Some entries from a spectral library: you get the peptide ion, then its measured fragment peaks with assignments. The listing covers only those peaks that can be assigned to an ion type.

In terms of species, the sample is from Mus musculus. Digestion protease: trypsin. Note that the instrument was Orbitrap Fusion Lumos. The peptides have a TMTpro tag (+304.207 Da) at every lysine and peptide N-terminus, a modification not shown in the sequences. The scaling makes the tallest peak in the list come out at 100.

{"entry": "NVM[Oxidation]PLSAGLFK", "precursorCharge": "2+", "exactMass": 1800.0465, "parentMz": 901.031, "peaks": {"305.214": [53, "intact tag"], "391.263": [14, "a(1)+"], "419.257": [58, "b(1)+"], "451.320": [100, "y(1)+"], "490.332": [54, "a(2)+"], "518.325": [54, "b(2)+"], "598.390": [44, "y(2)+"], "601.363": [55, "b(3)-CH4SO+"], "665.360": [39, "b(3)+"], "768.494": [39, "y(4)+"], "811.499": [15, "b(5)-CH4SO+"], "839.532": [20, "y(5)+"], "926.563": [41, "y(6)+"], "962.525": [14, "b(6)+"], "1136.699": [59, "y(8)+"], "1219.730": [26, "y(9)-CH4SO+"]}}
Match confidence: firm

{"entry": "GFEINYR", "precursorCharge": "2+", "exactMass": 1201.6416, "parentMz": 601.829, "peaks": {"120.080": [56, "immonium F"], "136.075": [39, "immonium Y"], "158.092": [19, "y(1)-NH3+"], "175.118": [85, "y(1)+"], "305.213": [49, "intact tag"], "321.155": [22, "y(2)-NH3+"], "338.181": [24, "y(2)+"], "435.197": [27, "y(3)-NH3+"], "452.224": [14, "y(3)+"], "509.303": [23, "b(2)+"], "565.307": [68, "y(4)+"], "638.345": [100, "b(3)+"], "723.434": [13, "a(4)+"], "751.428": [42, "b(4)+"], "865.471": [45, "b(5)+"]}}
Match confidence: firm

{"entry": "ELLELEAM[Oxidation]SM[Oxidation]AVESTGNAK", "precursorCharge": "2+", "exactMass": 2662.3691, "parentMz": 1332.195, "peaks": {"305.214": [33, "intact tag"], "406.264": [13, "a(1)+"], "434.256": [47, "b(1)+"], "451.320": [48, "y(1)+"], "522.357": [44, "y(2)+"], "547.341": [56, "b(2)+"], "660.426": [57, "b(3)+"], "693.421": [43, "y(4)+"], "761.473": [12, "a(4)+"], "789.468": [100, "b(4)+"], "794.471": [17, "y(5)+"], "881.501": [34, "y(6)+"], "902.553": [45, "b(5)+"], "1003.606": [12, "a(6)+"], "1010.545": [53, "y(7)+"], "1031.595": [59, "b(6)+"], "1102.631": [56, "b(7)+"], "1109.606": [19, "y(8)+"], "1180.646": [21, "y(9)+"], "1185.669": [16, "b(8)-CH4SO+"], "1249.672": [13, "b(8)+"], "1350.725": [21, "y(11)-CH4SO+"], "1497.759": [16, "y(12)-CH4SO+"]}}
Match confidence: firm

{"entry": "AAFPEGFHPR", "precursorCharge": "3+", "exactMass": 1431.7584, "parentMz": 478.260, "peaks": {"110.071": [19, "immonium H"], "120.080": [65, "immonium F"], "175.118": [13, "y(1)+"], "199.107": [13, "PE-CO internal"], "227.102": [8, "PE internal"], "255.144": [6, "y(2)-NH3+"], "272.171": [25, "y(2)+"], "284.123": [4, "PEG internal"], "305.214": [9, "intact tag"], "342.155": [6, "GFH internal"], "348.256": [7, "a(1)+"], "376.251": [49, "b(1)+"], "409.229": [12, "y(3)+"], "419.293": [12, "a(2)+"], "447.288": [100, "b(2)+"], "471.198": [3, "EGFH internal"], "556.298": [6, "y(4)+"], "566.360": [20, "a(3)+"], "568.249": [6, "PEGFH internal"], "594.356": [52, "b(3)+"], "596.293": [3, "y(5)-NH3+"], "613.319": [53, "y(5)+"], "724.351": [7, "y(6)-H2O+"], "742.360": [36, "y(6)+"], "839.414": [41, "y(7)+"]}}
Match confidence: firm